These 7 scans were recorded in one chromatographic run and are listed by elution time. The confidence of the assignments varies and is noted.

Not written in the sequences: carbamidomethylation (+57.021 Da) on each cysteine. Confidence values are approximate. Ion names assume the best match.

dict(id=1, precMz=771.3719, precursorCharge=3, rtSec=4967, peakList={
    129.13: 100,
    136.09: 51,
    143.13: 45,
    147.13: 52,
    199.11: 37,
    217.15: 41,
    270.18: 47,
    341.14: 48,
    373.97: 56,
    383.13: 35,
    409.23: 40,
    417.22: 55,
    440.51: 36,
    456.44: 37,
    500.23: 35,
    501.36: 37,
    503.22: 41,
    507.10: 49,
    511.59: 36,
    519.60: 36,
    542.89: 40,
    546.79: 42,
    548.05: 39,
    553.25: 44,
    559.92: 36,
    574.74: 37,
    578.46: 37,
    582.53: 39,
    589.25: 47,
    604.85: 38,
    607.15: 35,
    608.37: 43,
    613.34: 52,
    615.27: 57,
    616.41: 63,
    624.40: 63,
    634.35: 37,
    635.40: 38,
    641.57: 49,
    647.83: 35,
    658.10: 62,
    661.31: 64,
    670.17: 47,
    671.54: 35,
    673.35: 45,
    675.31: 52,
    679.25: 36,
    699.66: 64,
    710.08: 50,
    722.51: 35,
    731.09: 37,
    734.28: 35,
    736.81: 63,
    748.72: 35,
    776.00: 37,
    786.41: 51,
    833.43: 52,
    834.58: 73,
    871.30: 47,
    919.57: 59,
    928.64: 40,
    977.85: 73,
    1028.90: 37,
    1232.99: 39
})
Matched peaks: 129.13: y(1)-H2O, 143.13: b(2), 147.13: y(1), 546.79: y(11)++, 635.40: y(6), 722.51: y(14)++, 786.41: y(15)++, 833.43: y(8), 871.30: y(17)++, 977.85: y(19)++
Match: AASEPN[Deamidated]GLQLAS[Phospho]ATSPTSSSARK (confidence 90%)
Precursor neutral mass: 2311.094 Da

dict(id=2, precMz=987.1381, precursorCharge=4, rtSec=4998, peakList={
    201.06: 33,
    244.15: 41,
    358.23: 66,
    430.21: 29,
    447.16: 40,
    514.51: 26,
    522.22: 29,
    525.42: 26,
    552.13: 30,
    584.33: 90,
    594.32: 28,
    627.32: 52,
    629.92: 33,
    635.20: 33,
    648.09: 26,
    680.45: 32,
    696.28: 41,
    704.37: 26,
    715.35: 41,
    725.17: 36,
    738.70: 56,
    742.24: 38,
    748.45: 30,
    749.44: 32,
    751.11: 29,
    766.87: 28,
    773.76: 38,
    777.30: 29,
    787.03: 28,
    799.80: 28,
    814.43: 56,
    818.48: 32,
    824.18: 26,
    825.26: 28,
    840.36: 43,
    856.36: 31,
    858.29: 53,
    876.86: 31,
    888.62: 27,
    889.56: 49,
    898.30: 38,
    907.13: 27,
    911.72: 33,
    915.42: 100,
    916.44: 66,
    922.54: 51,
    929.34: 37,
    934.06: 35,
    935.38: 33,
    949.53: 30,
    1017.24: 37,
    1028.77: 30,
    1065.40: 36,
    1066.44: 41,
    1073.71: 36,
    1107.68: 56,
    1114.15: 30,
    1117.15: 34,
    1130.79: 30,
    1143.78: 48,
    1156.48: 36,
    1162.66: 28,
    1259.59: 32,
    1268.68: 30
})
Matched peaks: 358.23: y(6)++, 430.21: y(4)-NH3, 447.16: y(4), 522.22: b(5)-H3PO4, 584.33: y(5), 629.92: y(11)++, 648.09: b(11)++, 715.35: y(6), 751.11: y(13)++, 814.43: y(7), 824.18: b(14)++, 888.62: b(15)++, 915.42: y(8), 916.44: y(8) isotope, 1017.24: y(18)++, 1114.15: b(19)-H2O++ or b(19)-NH3++
Match: ES[Phospho]GEHTDEESNSS[Phospho]PEHDCGLSNQDDLTVMHTQAK via the M+1 peak (confidence 25%) / ESGEHT[Phospho]DEESNSS[Phospho]PEHDCGLSNQDDLTVMHTQAK via the M+1 peak (confidence 15%) / ESGEHTDEES[Phospho]NSS[Phospho]PEHDCGLSNQDDLTVMHTQAK via the M+1 peak (confidence 10%) / ES[Phospho]GEHTDEESNS[Phospho]SPEHDCGLSNQDDLTVMHTQAK via the M+1 peak (confidence 5%)
The fragments leave the site open.
Precursor neutral mass: 3944.523 Da (M+1 peak)

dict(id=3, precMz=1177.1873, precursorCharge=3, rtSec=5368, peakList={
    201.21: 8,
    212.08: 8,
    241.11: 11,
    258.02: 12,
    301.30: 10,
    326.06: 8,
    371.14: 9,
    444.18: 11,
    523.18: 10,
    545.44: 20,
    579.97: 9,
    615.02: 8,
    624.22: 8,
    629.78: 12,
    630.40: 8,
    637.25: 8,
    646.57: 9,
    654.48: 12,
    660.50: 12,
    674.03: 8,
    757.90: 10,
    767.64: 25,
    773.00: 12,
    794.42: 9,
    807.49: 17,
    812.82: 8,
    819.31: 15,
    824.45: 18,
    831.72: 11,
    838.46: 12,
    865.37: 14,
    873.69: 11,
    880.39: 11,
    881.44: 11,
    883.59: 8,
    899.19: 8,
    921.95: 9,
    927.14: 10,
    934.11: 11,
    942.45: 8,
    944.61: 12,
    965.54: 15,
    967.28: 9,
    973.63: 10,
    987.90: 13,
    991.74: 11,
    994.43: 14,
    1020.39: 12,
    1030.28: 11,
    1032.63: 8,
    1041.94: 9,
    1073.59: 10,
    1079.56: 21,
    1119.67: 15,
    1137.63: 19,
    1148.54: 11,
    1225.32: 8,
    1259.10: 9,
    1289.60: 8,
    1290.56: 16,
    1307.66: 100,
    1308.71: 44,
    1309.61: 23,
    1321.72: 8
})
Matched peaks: 301.30: b(2), 630.40: b(5), 654.48: y(13)++, 807.49: y(8), 880.39: b(7), 965.54: y(10), 991.74: y(19)++, 1041.94: y(20)++, 1079.56: y(11), 1137.63: b(10)-H3PO4, 1289.60: y(13)-H2O, 1307.66: y(13), 1308.71: y(13) isotope
Match: HYEEAHISTS[Phospho]PNTTNMSQIPMNSAGNTSSSVR via the M+1 peak (confidence 50%) / HYEEAHIST[Phospho]SPNTTNMSQIPMNSAGNTSSSVR via the M+1 peak (confidence 15%) / HYEEAHIS[Phospho]TSPNTTNMSQIPMNSAGNTSSSVR via the M+1 peak (confidence 10%) / HYEEAHISTSPNTTNMS[Phospho]QIPMNSAGNTSSSVR via the M+1 peak (confidence 5%)
The fragments leave the site open.
Precursor neutral mass: 3528.540 Da (M+1 peak)

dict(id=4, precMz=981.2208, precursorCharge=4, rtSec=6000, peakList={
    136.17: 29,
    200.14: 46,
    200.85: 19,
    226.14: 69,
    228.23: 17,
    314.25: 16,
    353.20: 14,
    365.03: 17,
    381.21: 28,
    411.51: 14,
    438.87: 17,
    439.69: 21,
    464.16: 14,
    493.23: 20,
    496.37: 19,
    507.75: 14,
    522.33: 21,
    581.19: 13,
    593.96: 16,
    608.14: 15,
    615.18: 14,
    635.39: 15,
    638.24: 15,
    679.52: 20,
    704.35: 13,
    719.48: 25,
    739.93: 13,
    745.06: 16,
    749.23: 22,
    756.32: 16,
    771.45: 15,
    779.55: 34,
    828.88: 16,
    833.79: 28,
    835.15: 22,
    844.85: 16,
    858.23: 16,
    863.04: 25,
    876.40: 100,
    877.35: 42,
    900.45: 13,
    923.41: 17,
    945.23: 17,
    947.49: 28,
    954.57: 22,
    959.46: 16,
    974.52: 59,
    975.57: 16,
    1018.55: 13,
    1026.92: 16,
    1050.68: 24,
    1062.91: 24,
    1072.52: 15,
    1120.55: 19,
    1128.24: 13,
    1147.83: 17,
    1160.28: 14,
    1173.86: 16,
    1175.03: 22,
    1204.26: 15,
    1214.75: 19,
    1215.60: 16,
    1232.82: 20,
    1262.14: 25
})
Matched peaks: 136.17: immonium Y, 200.14: a(2), 228.23: b(2), 381.21: y(3), 438.87: y(8)++, 493.23: y(4)-NH3, 608.14: y(11)++, 719.48: b(6), 779.55: y(7), 863.04: y(17)++, 876.40: y(8), 877.35: y(8) isotope, 947.49: b(8), 1147.83: b(20)++, 1214.75: y(11), 1215.60: y(11) isotope
Match: NIYTNINNPS[Phospho]PS[Phospho]PPPSSKQPPSASAPQLPPATEPHK via the M+1 peak (confidence 50%) / NIYTNINNPS[Phospho]PSPPPSS[Phospho]KQPPSASAPQLPPATEPHK via the M+1 peak (confidence 5%) / NIYTNINNPSPS[Phospho]PPPSS[Phospho]KQPPSASAPQLPPATEPHK via the M+1 peak (confidence 5%) / NIYTNINNPS[Phospho]PSPPPS[Phospho]SKQPPSASAPQLPPATEPHK via the M+1 peak (confidence 5%)
The fragments leave the site open.
Precursor neutral mass: 3920.854 Da (M+1 peak)

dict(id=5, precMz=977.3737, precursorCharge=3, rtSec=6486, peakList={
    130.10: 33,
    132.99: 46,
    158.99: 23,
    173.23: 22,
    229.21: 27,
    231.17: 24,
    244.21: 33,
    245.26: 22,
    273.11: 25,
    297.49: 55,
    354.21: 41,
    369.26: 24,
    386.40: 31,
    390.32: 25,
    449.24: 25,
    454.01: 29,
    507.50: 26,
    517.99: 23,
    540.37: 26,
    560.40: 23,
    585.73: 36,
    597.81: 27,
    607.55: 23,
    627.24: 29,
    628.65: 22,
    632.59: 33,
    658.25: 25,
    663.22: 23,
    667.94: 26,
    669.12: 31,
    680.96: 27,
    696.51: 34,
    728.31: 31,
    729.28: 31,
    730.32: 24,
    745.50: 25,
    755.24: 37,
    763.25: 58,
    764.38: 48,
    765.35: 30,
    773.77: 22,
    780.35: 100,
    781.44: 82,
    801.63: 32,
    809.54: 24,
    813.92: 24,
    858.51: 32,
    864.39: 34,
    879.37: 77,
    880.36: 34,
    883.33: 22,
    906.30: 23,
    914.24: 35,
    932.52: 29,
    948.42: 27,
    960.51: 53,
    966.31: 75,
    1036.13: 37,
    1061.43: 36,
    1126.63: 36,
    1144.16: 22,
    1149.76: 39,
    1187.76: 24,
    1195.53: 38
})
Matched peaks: 607.55: b(10)++ or y(5), 780.35: b(6), 879.37: b(7), 880.36: b(7) isotope, 948.42: b(8)-H2O, 960.51: y(8), 966.31: b(8), 1195.53: b(10)-H2O
Match: RMDDFDVSCSMDDVES[Phospho]VSS[Phospho]NSMKK via the M+1 peak (confidence 20%) / RMDDFDVSCSMDDVES[Phospho]VSSNS[Phospho]MKK via the M+1 peak (confidence 15%) / RMDDFDVSCS[Phospho]MDDVES[Phospho]VSSNSMKK via the M+1 peak (confidence 10%) / RMDDFDVSCSMDDVESVS[Phospho]S[Phospho]NSMKK via the M+1 peak (confidence 10%)
The fragments leave the site open.
Precursor neutral mass: 2929.099 Da (M+1 peak)

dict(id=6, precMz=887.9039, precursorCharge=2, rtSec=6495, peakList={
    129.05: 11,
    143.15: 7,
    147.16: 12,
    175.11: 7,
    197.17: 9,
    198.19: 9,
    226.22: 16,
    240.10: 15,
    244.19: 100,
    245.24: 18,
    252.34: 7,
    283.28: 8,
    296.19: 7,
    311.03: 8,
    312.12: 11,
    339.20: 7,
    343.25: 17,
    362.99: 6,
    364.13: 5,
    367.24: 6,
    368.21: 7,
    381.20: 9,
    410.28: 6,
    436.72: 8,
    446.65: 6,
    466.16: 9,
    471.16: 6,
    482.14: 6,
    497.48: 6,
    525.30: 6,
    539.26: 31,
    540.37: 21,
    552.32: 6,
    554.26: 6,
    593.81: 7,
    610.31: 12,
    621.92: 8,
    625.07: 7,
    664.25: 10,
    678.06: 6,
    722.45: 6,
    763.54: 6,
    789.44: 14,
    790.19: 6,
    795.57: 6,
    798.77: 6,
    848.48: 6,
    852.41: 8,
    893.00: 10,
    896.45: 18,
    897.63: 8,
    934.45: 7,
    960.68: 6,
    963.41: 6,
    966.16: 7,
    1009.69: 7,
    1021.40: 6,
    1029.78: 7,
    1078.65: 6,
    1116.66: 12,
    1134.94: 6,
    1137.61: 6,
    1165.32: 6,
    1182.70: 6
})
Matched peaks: 129.05: y(1)-H2O, 147.16: y(1), 226.22: y(2)-H2O, 244.19: y(2), 343.25: y(3), 466.16: b(5)-H3PO4, 539.26: y(5), 610.31: y(6), 678.06: b(6), 795.57: y(8), 896.45: y(9), 897.63: y(9) isotope, 1009.69: y(10), 1078.65: y(11)-H2O, 1137.61: b(12)-H3PO4
Match: S[Phospho]TS[Phospho]AGNSITANAPVVPK via the M+1 peak (confidence 30%) / ST[Phospho]S[Phospho]AGNSITANAPVVPK via the M+1 peak (confidence 15%) / S[Phospho]T[Phospho]SAGNSITANAPVVPK via the M+1 peak (confidence 15%) / STS[Phospho]AGNS[Phospho]ITANAPVVPK via the M+1 peak (confidence 15%)
The fragments leave the site open.
Precursor neutral mass: 1773.793 Da (M+1 peak)

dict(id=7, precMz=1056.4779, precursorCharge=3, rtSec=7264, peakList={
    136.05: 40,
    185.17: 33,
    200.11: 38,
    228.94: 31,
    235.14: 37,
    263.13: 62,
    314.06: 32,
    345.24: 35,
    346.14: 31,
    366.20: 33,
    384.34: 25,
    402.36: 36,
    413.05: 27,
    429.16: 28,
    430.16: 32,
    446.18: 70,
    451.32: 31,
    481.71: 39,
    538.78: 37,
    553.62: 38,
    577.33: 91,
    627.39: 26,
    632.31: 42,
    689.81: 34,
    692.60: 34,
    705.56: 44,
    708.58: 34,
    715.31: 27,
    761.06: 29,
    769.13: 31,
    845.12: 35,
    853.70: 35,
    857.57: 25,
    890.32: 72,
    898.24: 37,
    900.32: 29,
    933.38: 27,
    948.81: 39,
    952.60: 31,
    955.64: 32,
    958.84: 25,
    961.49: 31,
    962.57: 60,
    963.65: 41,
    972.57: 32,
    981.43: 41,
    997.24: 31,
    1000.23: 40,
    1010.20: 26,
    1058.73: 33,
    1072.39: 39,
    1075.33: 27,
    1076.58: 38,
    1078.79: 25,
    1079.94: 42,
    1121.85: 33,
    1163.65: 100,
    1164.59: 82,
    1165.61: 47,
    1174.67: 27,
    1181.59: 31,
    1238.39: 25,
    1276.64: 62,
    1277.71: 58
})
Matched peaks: 136.05: immonium Y, 235.14: a(2), 263.13: b(2), 451.32: y(3), 577.33: b(5) or y(5)-H3PO4, 705.56: y(6)-H3PO4, 857.57: y(7)-NH3, 961.49: y(9)-H3PO4, 997.24: b(18)++, 1076.58: y(10)-H3PO4, 1163.65: b(10) or y(11)-H3PO4, 1174.67: y(10), 1238.39: y(22)++, 1276.64: y(12)-H3PO4, 1277.71: y(12)-H3PO4 isotope
Match: FDNSIDDNIEEANDTVISDANAKGS[Phospho]IYR via the M+1 peak (confidence 55%)
Precursor neutral mass: 3166.412 Da (M+1 peak)

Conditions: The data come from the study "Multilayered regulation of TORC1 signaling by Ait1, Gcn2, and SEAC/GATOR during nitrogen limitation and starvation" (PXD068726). The analysed material came from Saccharomyces cerevisiae. The study examines how the TORC1 regulators Ait1, Gcn2 and SEAC/GATOR tune TORC1 signalling in budding yeast as cells shift from glutamine to proline medium and then to complete nitrogen starvation. Phosphoproteomics, with total protein measured from the enrichment flow-through, is compared across mutant strains and nitrogen conditions. Proteins were subjected to digestion with trypsin. Acquisition instrument: Orbitrap Fusion Lumos. Fragment m/z values are accurate only to about 0.5.